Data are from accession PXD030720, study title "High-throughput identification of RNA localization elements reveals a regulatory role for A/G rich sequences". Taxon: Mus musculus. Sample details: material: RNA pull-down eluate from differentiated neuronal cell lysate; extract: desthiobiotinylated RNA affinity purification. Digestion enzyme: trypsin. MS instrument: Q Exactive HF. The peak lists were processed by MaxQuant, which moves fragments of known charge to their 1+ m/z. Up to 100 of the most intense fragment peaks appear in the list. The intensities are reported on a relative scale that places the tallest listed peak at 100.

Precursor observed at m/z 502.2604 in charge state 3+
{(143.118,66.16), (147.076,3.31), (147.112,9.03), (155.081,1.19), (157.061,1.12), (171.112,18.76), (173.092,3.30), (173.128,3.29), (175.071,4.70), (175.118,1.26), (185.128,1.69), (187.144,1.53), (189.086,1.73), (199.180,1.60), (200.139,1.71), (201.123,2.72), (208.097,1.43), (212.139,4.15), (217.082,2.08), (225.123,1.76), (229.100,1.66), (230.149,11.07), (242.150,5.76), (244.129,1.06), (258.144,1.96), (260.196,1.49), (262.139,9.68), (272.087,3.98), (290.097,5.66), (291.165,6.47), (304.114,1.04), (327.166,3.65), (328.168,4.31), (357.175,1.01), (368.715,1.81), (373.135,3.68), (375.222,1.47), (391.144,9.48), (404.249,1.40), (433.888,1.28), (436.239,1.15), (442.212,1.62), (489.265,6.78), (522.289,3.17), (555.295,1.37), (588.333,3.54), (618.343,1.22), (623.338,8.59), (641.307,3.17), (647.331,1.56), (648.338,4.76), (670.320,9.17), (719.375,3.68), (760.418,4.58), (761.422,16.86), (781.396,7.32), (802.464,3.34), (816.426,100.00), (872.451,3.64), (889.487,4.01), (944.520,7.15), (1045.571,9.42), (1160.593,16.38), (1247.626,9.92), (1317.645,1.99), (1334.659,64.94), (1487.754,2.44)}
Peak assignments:
- a2, 143.118
- int. SS-CO, 147.076
- y1, 147.112
- int. SS-H2O, 157.061
- b2, 171.112
- int. LS-CO, 173.128
- int. SS, 175.071
- int. DT-CO, 189.086
- int. LS, 201.123
- int. DT, 217.082
- int. PM, 229.100
- a3, 230.149
- y2-H2O, 244.129
- b3, 258.144
- y2, 262.139
- int. SSD-H2O, 272.087
- int. SSD, 290.097
- int. SDT, 304.114
- b4-H2O, 327.166
- int. PMV, 328.168
- y3, 375.222
- int. SSDT, 391.144
- int. PMVN, 442.212
- y4, 489.265
- int. PMVNL, 555.295
- y5, 588.333
- int. PMVNLD, 670.320
- y6, 719.375
- y7, 816.426
- y8, 944.520
- y9, 1045.571
- y10, 1160.593
- y11, 1247.626
- y12, 1334.659
Best candidate: GLSSDTKPMVNLDK
How sure: 99%
PTMs: none
Monoisotopic mass: 1503.7603 Da
Precursor mass error: -0.6 ppm
Matched intensity: 78%
Backbone bonds with an ion: 12 of 13
Protein: SAP domain-containing ribonucleoprotein (Sarnp, Q9D1J3)
Protein positions: 136-149
Organism: Mus musculus
Stretches of unproven order: G1-L2